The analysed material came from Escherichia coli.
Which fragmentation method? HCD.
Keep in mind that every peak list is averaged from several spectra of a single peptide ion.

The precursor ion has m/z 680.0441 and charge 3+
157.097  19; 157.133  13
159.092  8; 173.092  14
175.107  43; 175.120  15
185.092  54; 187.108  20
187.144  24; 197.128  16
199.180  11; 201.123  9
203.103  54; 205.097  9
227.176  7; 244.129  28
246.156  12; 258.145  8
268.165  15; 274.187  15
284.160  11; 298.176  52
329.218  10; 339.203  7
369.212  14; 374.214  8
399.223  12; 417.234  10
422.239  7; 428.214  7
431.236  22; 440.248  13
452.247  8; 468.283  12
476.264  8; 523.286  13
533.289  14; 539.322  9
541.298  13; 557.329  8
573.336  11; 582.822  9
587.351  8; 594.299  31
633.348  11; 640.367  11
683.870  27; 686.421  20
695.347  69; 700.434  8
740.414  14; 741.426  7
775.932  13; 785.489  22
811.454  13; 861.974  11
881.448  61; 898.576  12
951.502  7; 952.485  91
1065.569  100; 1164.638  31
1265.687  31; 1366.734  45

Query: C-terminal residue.
Arginine [R].

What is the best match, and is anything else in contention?
* TTLTAAITTVLAK(+58.01)TYGGAAR (very high, 99%)

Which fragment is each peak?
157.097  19 [?]; 157.133  13 [?]
159.092  8 [?]; 173.092  14 [int TA]
175.107  43 [a2]; 175.120  15 [y1]
185.092  54 [b2-H2O]; 187.108  20 [?]
187.144  24 [?]; 197.128  16 [?]
199.180  11 [?]; 201.123  9 [int TV]
203.103  54 [b2]; 205.097  9 [?]
227.176  7 [?]; 244.129  28 [int TAA]
246.156  12 [y2]; 258.145  8 [int AK(+58.01)]
268.165  15 [?]; 274.187  15 [?]
284.160  11 [?]; 298.176  52 [b3-H2O]
329.218  10 [?]; 339.203  7 [?]
369.212  14 [?]; 374.214  8 [y4]
399.223  12 [b4-H2O]; 417.234  10 [b4]
422.239  7 [?]; 428.214  7 [?]
431.236  22 [y5]; 440.248  13 [?]
452.247  8 [?]; 468.283  12 [?]
476.264  8 [?]; 523.286  13 [?]
533.289  14 [y10²⁺]; 539.322  9 [?]
541.298  13 [b6-H2O]; 557.329  8 [?]
573.336  11 [?]; 582.822  9 [y11²⁺]
587.351  8 [?]; 594.299  31 [y6]
633.348  11 [y12²⁺]; 640.367  11 [?]
683.870  27 [y13²⁺]; 686.421  20 [?]
695.347  69 [y7]; 700.434  8 [?]
740.414  14 [y14²⁺]; 741.426  7 [?]
775.932  13 [y15²⁺]; 785.489  22 [?]
811.454  13 [y16²⁺]; 861.974  11 [y17²⁺]
881.448  61 [y8]; 898.576  12 [?]
951.502  7 [?]; 952.485  91 [y9]
1065.569  100 [y10]; 1164.638  31 [y11]
1265.687  31 [y12]; 1366.734  45 [y13]